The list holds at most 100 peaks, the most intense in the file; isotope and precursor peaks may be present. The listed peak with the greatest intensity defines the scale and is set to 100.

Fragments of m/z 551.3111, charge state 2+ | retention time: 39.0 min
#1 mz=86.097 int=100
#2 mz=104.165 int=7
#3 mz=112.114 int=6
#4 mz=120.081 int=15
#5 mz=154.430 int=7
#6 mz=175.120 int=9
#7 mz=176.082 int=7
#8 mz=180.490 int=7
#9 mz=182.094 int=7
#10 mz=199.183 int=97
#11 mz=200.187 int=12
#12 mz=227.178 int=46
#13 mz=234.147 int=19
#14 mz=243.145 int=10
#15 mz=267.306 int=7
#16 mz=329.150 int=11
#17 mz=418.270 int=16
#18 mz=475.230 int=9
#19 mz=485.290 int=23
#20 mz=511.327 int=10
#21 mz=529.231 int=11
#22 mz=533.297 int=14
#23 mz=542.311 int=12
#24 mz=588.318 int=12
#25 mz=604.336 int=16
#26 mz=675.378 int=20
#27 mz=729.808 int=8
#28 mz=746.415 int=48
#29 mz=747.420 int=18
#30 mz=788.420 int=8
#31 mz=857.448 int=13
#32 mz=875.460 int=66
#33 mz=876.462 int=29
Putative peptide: LLEAAADAISK, almost certain
PTMs: none
Calculated monoisotopic mass: 1100.6077 Da
Explained intensity: 77%
Bond coverage: 7 of 10
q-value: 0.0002
Residues the ladder does not order: A8-I9, S10-K11
Fragment annotation:
- Imm-L/I, 86.097
- a(2), 199.183
- a(2) isotope, 200.187
- b(2), 227.178
- y(2), 234.147
- int AAAD, 329.150
- y(4), 418.270
- y(5), 533.297
- precursor-H2O 2+, 542.311
- y(6), 604.336
- y(7), 675.378
- y(8), 746.415
- y(8) isotope, 747.420
- y(9)-H2O, 857.448
- y(9), 875.460
- y(9) isotope, 876.462

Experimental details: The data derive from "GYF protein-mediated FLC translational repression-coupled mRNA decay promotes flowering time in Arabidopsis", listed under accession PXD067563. The biological source of the sample is Arabidopsis thaliana. Conditions of this sample: material: seedlings; time: 1 week old; genotype: gyf-1 complemented with pGYF1-GYF1-GFP; treatment: GFP-Trap pull-down; extract: GFP-Trap immunoprecipitate, on-bead digest. Digest: trypsin. Instrument and fragmentation method: Orbitrap Eclipse, HCD.